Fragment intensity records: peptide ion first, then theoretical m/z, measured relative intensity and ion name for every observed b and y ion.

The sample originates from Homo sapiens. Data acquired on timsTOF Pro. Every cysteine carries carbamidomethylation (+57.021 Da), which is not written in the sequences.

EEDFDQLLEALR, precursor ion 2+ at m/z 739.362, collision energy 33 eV
1) 359.240[58] = y3
2) 488.283[66] = y4
3) 601.367[100] = y5
4) 714.451[57] = y6
5) 877.357[80] = b7
6) 957.536[44] = y8
7) 990.441[81] = b8

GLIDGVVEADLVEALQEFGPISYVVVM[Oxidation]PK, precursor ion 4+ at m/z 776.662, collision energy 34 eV
1) 399.224[47] = b4
2) 490.269[80] = y4
3) 555.314[53] = b6
4) 589.338[100] = y5
5) 654.382[37] = b7
6) 688.406[52] = y6
7) 783.425[44] = b8
8) 851.470[67] = y7
9) 897.479[53] = y16(2+)
10) 938.502[51] = y8
11) 969.489[44] = b10
12) 1082.573[45] = b11
13) 1205.660[55] = y11

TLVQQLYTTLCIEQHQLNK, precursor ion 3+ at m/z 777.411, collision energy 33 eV
1) 215.139[25] = b2
2) 314.207[4] = b3
3) 374.240[46] = y3
4) 442.266[32] = b4
5) 502.298[21] = y4
6) 570.325[36] = b5
7) 639.357[24] = y5
8) 641.832[54] = y10(2+)
9) 683.409[43] = b6
10) 692.356[27] = y11(2+)
11) 742.880[42] = y12(2+)
12) 767.416[16] = y6
13) 824.412[100] = y13(2+)
14) 880.954[39] = y14(2+)
15) 944.983[26] = y15(2+)
16) 1009.012[84] = y16(2+)
17) 1009.543[18] = y8
18) 1035.538[23] = b17(2+)
19) 1058.546[31] = y17(2+)
20) 1115.089[36] = y18(2+)
21) 1169.573[42] = y9

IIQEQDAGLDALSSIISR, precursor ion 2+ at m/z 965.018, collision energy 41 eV
1) 227.175[56] = b2
2) 375.235[26] = y3
3) 484.277[42] = b4
4) 488.319[47] = y4
5) 575.351[58] = y5
6) 612.335[58] = b5
7) 662.383[47] = y6
8) 727.362[80] = b6
9) 775.467[90] = y7
10) 798.399[99] = b7
11) 846.504[17] = y8
12) 855.421[40] = b8
13) 961.531[33] = y9
14) 968.505[40] = b9
15) 1074.615[37] = y10
16) 1131.637[50] = y11
17) 1154.569[19] = b11
18) 1202.674[100] = y12
19) 1267.653[28] = b12
20) 1317.701[58] = y13
21) 1441.717[13] = b14

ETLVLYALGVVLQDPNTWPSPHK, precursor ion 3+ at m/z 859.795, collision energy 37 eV
1) 344.182[100] = b3
2) 381.224[43] = y3
3) 443.250[67] = b4
4) 532.270[83] = y9(2+)
5) 556.334[81] = b5
6) 565.309[67] = y5
7) 710.354[6] = y12(2+)
8) 719.397[35] = b6
9) 751.389[35] = y6
10) 759.889[43] = y13(2+)
11) 790.435[64] = b7
12) 837.934[62] = y15(2+)
13) 852.436[89] = y7
14) 894.476[30] = y16(2+)
15) 929.994[32] = y17(2+)
16) 966.479[16] = y8
17) 1011.526[64] = y18(2+)
18) 1059.609[26] = b10
19) 1063.532[65] = y9
20) 1068.068[87] = y19(2+)
21) 1117.602[56] = y20(2+)
22) 1178.559[55] = y10
23) 1271.761[70] = b12